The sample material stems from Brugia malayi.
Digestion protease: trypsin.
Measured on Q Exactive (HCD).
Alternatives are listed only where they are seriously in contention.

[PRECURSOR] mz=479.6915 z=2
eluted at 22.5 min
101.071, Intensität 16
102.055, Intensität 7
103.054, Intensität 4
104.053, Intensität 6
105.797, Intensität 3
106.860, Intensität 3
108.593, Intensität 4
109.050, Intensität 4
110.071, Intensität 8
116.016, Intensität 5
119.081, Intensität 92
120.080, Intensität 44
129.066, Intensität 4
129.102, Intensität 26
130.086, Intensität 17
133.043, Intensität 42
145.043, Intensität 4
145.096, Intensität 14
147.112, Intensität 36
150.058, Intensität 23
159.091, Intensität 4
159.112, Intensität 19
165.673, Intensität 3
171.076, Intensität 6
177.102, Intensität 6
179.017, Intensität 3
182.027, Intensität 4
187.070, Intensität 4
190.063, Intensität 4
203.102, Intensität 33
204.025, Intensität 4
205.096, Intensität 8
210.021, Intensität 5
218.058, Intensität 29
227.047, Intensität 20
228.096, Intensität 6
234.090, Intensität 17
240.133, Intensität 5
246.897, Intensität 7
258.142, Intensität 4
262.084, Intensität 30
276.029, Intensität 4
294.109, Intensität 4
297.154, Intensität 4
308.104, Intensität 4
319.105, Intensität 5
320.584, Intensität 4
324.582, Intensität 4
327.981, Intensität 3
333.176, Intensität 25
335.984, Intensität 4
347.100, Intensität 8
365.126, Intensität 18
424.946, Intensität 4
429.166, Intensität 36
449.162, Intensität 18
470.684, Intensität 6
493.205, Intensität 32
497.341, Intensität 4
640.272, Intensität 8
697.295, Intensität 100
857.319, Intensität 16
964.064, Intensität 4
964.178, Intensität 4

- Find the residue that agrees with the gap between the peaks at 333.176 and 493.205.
  The step is 160.029; cysteine (C) with carbamidomethylation has residue mass 160.031 and matches it.

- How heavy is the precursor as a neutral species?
  957.368 Da, from (m/z − 1.00728) × 2.

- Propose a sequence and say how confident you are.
  TC[Carbamidomethyl]GFC[Carbamidomethyl]GEK (near certain)

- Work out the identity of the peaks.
  147.112: y1; 333.176: y3; 493.205: y4; 640.272: y5; 697.295: y6; 857.319: y7; 429.166: y7^2+; 262.084: b2; 319.105: b3; 129.102: y1-H2O; 130.086: y1-NH3; 258.142: y2-H2O; 234.090: a2; 470.684: precursor-H2O^2+; 177.102: GF-CO internal; 187.070: GE internal; 190.063: C[Carbamidomethyl]G-CO internal; 205.096: GF internal; 218.058: C[Carbamidomethyl]G internal; 308.104: FC[Carbamidomethyl] internal; 347.100: C[Carbamidomethyl]GE internal; 365.126: C[Carbamidomethyl]GF internal; 102.055: imm. E; 120.080: imm. F; 133.043: imm. C(cam)

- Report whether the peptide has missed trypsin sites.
  Missed cleavages: none.

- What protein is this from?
  Bm8157, isoform d (Bm8157, A0A1P6CDW2), residues 329 to 336.

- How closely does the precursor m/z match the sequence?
  Against the calculated m/z of 479.6915, the error is 0.0 ppm.

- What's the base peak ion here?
  Identity of m/z 697.295: y6 - the last 6 residues (GFCGEK), charge 1+.